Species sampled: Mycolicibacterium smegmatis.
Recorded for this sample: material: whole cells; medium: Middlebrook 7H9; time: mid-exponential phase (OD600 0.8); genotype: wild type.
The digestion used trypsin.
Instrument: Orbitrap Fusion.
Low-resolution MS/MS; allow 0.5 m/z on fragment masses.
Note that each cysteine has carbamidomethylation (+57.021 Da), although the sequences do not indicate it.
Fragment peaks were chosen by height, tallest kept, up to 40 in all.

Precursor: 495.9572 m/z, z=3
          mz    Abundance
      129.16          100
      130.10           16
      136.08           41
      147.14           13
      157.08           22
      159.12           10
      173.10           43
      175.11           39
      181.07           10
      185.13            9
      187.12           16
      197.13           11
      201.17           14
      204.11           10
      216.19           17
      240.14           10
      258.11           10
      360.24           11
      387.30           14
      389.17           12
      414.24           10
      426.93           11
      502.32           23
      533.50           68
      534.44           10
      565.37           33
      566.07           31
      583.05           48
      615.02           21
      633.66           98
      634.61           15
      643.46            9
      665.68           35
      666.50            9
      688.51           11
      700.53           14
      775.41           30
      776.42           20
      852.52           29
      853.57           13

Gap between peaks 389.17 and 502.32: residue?
Peak-to-peak difference 113.15; matches leucine or isoleucine (L/I), residue mass 113.08.

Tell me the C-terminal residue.
Residue: arginine (R).

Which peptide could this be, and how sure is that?
GVTVGRPM[Oxidation]GLLLTR
P(correct): 99%

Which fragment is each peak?
* 175.11 = y1
* 389.17 = y3
* 502.32 = y4
* 565.37 = y10++
* 615.02 = y11++
* 665.68 = y12++
* 157.08 = b2
* 258.11 = b3
* 414.24 = b5
* 240.14 = b3-H2O
* 129.16 = a2

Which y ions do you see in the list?
y1, y3, y4, y10, y11 and y12.